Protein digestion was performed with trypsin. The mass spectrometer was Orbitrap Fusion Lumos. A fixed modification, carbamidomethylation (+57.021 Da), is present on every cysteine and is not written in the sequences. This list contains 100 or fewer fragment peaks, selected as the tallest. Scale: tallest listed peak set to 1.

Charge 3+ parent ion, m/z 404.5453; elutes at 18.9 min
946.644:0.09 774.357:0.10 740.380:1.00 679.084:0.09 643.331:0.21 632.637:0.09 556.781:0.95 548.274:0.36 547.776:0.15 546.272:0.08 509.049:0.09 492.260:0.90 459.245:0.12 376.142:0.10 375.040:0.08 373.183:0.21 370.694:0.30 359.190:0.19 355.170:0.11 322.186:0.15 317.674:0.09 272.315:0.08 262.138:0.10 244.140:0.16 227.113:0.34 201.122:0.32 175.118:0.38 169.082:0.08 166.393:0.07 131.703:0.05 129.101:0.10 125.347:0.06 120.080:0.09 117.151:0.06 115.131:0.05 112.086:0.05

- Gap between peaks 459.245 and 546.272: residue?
  Taking the difference yields 87.027, in agreement with serine (S), residue mass 87.032.

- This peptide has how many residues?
  It has 10 residues.

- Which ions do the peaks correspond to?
  175.118 y1 | 322.186 y2 | 459.245 y3 | 546.272 y4 | 643.331 y5 | 740.380 y6 | 370.694 y6++ | 492.260 y8++ | 556.781 y9++ | 547.776 y9-H2O++ | 201.122 a2 | 244.140 int SR | 355.170 int ESR-H2O | 373.183 int ESR | 112.086 R-NH3 immonium | 120.080 F immonium

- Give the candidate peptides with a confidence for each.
  VESRPPSHFR 99%

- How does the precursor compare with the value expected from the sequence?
  We calculate m/z 404.5475, so the error is -5.5 ppm.

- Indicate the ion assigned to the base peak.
  The peak at m/z 740.380 comes from y6, that is, the last 6 residues (PPSHFR), charge 1+.